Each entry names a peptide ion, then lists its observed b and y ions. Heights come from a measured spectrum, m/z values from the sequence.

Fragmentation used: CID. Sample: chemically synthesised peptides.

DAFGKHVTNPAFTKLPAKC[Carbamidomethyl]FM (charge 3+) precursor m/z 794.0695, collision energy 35
297.127 9 y2
334.140 3 b3
377.175 2 y6++
391.161 6 b4
433.717 2 y7++
457.157 13 y3
485.741 2 b9++
497.764 2 y8++
519.256 7 b5
534.267 4 b10++
548.288 4 y9++
569.786 27 b11++
585.252 11 y4
621.822 19 y10++
643.320 20 b12++
656.289 6 y5
657.341 6 y11++
693.844 22 b13++
705.867 20 y12++
753.342 100 y6
755.383 60 b7
757.891 46 b14++
762.889 10 y13++
813.413 9 y14++
814.433 83 b15++
856.431 11 b8
862.960 21 b16++
866.426 46 y7
898.478 15 b17++
931.476 90 y16++
962.526 41 b18++
970.474 17 b9
994.521 13 y8
995.524 9 y17++
1024.034 7 y18++
1042.541 10 b19++
1067.527 2 b10
1095.569 21 y9
1097.569 6 y19++
1116.075 11 b20++
1138.564 9 b11
1242.637 17 y10
1285.632 8 b12
1313.674 2 y11
1386.680 2 b13
1410.727 2 y12
1627.859 2 b15

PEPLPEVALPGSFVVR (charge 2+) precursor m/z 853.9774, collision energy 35
324.155 6 b3
373.256 2 y3
437.239 22 b4
437.761 7 y8++
520.324 1 y4
534.292 2 b5
587.335 1 y11++
607.356 10 y5
635.861 34 y12++
663.335 4 b6
664.378 4 y6
692.403 3 y13++
740.930 99 y14++
761.430 88 y7
762.403 50 b7
805.451 7 y15++
833.440 13 b8
874.515 25 y8
945.552 34 y9
946.524 42 b9
1043.577 2 b10
1044.620 12 y10
1100.599 2 b11
1173.663 5 y11
1187.631 2 b12
1270.715 100 y12
1383.799 2 y13
1480.852 11 y14
1532.836 2 b15

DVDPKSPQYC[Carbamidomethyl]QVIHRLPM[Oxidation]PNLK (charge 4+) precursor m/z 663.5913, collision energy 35
215.103 2 b2
330.130 3 b3
492.787 1 y8++
541.294 3 y13+++
561.316 5 y9++
595.761 6 b10++
608.633 2 b15+++
618.328 13 y5
638.334 1 y15+++
642.309 3 b6
646.328 3 b16+++
670.685 2 y16+++
699.696 9 y17+++
709.324 2 b12++
715.381 2 y6
731.422 8 y12++
742.394 4 y18+++
765.867 1 b13++
774.745 100 y19+++
798.056 3 b20+++
811.437 7 y13++
813.087 7 y20+++
828.465 1 y7
834.396 1 b14++
835.751 2 b21+++
867.421 4 b8
892.969 9 y14++
1005.524 6 y16++
1030.484 1 b9
1049.040 6 y17++

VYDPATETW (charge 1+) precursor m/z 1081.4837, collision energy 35
378.166 1 b3
536.235 2 y4
546.256 7 b5
647.304 16 b6
704.325 77 y6
776.346 99 b7
819.352 25 y7
877.394 100 b8